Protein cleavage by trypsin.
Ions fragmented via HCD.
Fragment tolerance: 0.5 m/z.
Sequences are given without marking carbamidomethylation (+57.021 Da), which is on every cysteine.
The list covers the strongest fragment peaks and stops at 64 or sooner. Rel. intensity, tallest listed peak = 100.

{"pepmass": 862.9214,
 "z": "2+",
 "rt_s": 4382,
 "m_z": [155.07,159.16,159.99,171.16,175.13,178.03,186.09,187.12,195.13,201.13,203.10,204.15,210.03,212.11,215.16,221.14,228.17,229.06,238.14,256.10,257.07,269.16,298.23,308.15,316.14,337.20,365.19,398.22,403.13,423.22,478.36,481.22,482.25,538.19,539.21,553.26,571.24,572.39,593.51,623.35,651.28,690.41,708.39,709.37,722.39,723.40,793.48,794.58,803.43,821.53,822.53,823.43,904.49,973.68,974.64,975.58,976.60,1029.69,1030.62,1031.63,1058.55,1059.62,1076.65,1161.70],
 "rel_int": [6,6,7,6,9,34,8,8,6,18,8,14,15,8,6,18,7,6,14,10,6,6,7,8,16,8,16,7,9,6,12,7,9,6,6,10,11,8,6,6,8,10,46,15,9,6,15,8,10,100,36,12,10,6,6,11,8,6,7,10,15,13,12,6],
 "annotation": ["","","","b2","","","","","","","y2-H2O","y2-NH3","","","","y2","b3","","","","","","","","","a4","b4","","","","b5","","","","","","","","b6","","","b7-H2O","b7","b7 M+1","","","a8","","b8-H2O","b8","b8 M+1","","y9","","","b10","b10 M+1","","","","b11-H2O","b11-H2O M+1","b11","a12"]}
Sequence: AVGHLDDLPGTLSDLSD 99%
Mods: none
Molecular formula: C73H117N19O29
Monoisotopic mass: 1723.8265 Da
Precursor error: +1.0 ppm
Backbone bonds with an ion: 10 of 16
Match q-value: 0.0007
Measured neutral mass: 1723.828 Da
Termini: one end was not made by the enzyme
Stretches of unproven order: A1-V2, P9-G10, L12-L15, S16-D17